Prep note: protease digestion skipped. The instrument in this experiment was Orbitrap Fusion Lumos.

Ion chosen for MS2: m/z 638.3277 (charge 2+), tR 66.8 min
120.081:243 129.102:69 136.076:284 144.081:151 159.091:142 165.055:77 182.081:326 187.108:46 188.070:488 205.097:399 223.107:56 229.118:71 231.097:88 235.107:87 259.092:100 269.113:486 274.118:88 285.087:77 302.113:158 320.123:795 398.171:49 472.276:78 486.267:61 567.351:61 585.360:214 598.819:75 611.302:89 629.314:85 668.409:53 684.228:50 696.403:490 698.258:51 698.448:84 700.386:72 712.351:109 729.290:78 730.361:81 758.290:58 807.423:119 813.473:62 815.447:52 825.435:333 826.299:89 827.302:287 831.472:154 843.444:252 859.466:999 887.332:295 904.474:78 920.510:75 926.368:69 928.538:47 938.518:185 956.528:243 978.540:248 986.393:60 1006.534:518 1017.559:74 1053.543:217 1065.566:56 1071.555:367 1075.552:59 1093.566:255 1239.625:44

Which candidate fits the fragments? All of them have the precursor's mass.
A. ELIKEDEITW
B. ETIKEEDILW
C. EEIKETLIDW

C, EEIKETLIDW. b and y ions matched: 2 for A, 5 for B and 10 for C.

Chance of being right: 0.99
Ion assignments: imm(W) at 159.091, y1 at 205.097, a2 at 231.097, b2 at 259.092, y2-H2O at 302.113, y2 at 320.123, int(IKET) at 472.276, b5-H2O at 611.302, b5 at 629.314, b6-H2O at 712.351, b6 at 730.361, a7 at 815.447, b7-H2O at 825.435, b7 at 843.444, y7 at 904.474, a8 at 928.538, b8-H2O at 938.518, b8 at 956.528, y8 at 1017.559, b9-H2O at 1053.543, b9 at 1071.555